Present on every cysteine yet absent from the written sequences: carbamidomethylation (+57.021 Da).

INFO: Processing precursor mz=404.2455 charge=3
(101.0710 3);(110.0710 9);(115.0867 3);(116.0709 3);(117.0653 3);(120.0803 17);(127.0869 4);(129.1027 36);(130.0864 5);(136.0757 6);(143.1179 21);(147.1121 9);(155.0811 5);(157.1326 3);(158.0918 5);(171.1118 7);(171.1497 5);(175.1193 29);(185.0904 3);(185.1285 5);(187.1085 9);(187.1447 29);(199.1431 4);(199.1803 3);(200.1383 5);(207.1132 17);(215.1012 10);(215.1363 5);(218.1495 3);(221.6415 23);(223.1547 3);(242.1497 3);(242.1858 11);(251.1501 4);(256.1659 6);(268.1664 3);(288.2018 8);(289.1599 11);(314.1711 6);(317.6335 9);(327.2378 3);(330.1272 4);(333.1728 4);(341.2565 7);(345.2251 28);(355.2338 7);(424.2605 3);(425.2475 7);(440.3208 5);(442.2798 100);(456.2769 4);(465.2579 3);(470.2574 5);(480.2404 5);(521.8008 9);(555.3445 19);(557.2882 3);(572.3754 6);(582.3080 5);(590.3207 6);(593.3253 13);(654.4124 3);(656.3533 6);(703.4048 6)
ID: LKVVDVDPGLR (99%)
Modified residues: none
Molecular formula: C54H95N15O16
Calculated mass: 1209.7081 Da
Share of listed intensity explained: 42%
Backbone bonds with an ion: 9 of 10
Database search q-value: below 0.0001
Precursor neutral mass: 1209.715 Da
Residues the ladder does not order: L1-K2
Fragment matches: y4 at 442.2798 | y1 at 175.1193 | y3 at 345.2251 | y4++ at 221.6415 | b5 at 555.3445 | b2 at 242.1858 | y2 at 288.2018 | b3 at 341.2565 | y4-NH3 at 425.2475 | int(VVD) at 314.1711 | y1-NH3 at 158.0918 | b4 at 440.3208 | int(DVD) at 330.1272 | int(PGL) at 268.1664 | int(KVV) at 327.2378 | b6 at 654.4124

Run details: The sample was taken from Arabidopsis thaliana. The sample: strain: Col-0; material: seedling nuclei; time: 15-day-old seedlings; medium: MS medium with 1% sucrose; extract: nuclear protein extract. The proteins were cleaved with trypsin. The data come from Q Exactive Plus.